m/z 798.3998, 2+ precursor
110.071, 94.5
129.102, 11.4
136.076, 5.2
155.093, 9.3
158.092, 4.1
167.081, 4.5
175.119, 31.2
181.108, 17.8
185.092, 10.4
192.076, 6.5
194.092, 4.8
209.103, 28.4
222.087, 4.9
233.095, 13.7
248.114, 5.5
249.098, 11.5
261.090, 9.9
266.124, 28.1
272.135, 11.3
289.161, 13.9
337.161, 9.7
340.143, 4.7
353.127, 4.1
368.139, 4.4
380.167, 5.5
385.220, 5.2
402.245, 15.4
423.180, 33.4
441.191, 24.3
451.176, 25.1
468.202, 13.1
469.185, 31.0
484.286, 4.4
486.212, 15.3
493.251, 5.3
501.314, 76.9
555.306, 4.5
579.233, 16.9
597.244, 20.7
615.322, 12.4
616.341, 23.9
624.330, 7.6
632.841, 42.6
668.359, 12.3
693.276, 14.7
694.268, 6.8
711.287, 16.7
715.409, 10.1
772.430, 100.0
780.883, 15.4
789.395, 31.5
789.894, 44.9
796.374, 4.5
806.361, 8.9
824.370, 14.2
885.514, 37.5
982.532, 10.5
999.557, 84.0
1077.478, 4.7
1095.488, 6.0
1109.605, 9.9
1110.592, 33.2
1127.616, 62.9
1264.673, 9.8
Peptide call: EMAHQNIGVDVLNR
Estimated confidence: 99%
Competing matches: -
Modifications: none; Molecular formula: C66H110N22O22S; Calculated monoisotopic mass: 1594.7886 Da; Precursor error: -2.2 ppm; Measured neutral mass: 1594.785 Da; Residues whose order the peaks leave open: E1-M2
Peak annotations: 110.071 -> imm. H; 158.092 -> y1-17; 175.119 -> y1; 181.108 -> int. AH-28; 209.103 -> int. AH; 233.095 -> a2; 261.090 -> b2; 266.124 -> int. HQ; 272.135 -> y2-17; 289.161 -> y2; 337.161 -> int. AHQ; 340.143 -> int. MAH; 380.167 -> int. HQN; 385.220 -> y3-17; 402.245 -> y3; 441.191 -> a4; 451.176 -> b4-18; 468.202 -> int. MAHQ; 469.185 -> b4; 484.286 -> y4-17; 493.251 -> int. HQNI; 501.314 -> y4; 555.306 -> y10-18(2+); 579.233 -> b5-18; 597.244 -> b5; 616.341 -> y5; 624.330 -> y11-17(2+); 632.841 -> y11(2+); 668.359 -> y12(2+); 693.276 -> b6-18; 711.287 -> b6; 715.409 -> y6; 772.430 -> y7; 789.395 -> prec-18(2+); 789.894 -> prec-17(2+); 796.374 -> a7; 806.361 -> b7-18; 824.370 -> b7; 885.514 -> y8; 982.532 -> y9-17; 999.557 -> y9; 1077.478 -> b10-18; 1095.488 -> b10; 1109.605 -> y10-18; 1110.592 -> y10-17; 1127.616 -> y10; 1264.673 -> y11

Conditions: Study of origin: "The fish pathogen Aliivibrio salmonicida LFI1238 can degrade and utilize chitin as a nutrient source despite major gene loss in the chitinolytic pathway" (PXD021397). The origin of the sample is Aliivibrio salmonicida LFI1238. Experimental condition: strain: LFI1238; medium: minimal medium with 1% beta-chitin as sole carbon source; time: mid-exponential phase. Enzyme: trypsin. The instrument in this experiment was Q Exactive; ions were fragmented by HCD.